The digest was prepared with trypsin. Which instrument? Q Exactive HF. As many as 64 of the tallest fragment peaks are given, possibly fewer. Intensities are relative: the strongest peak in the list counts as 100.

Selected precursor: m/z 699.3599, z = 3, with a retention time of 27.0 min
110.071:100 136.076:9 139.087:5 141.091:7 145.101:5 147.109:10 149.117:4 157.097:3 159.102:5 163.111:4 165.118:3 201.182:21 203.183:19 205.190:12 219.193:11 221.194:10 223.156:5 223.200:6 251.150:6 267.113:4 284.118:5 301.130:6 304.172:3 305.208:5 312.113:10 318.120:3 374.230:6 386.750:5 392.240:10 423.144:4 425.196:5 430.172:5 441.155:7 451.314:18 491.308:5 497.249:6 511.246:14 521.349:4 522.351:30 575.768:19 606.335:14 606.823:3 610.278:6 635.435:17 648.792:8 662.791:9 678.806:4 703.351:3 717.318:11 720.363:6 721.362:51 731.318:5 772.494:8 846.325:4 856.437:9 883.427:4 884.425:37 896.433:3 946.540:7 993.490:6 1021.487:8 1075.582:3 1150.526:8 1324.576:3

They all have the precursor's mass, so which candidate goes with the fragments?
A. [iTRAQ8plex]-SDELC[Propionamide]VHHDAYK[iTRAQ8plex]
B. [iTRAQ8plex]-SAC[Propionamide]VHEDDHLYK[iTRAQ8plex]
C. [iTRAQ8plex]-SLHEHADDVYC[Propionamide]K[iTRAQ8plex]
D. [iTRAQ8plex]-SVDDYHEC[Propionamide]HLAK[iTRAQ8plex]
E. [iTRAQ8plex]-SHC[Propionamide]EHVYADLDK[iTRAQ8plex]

[iTRAQ8plex]-SVDDYHEC[Propionamide]HLAK[iTRAQ8plex], option D.

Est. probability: 90%
Annotation:
mz,ion
110.071,imm. H
136.076,imm. Y
223.156,internal HL-CO
251.150,internal HL
284.118,internal C[Propionamide]H-CO
301.130,internal YH
312.113,internal C[Propionamide]H
386.750,y4++
392.240,b1
423.144,internal HEC[Propionamide]-H2O
425.196,internal C[Propionamide]HL
430.172,internal YHE
441.155,internal HEC[Propionamide]
451.314,y1
491.308,b2
511.246,b6++
522.351,y2
575.768,b7++
606.335,b3
606.823,y7++
635.435,y3
662.791,b8++
703.351,b4-H2O
721.362,b4
731.318,b9++
772.494,y4
884.425,b5
946.540,y5
993.490,a6
1021.487,b6
1075.582,y6
1150.526,b7
1324.576,b8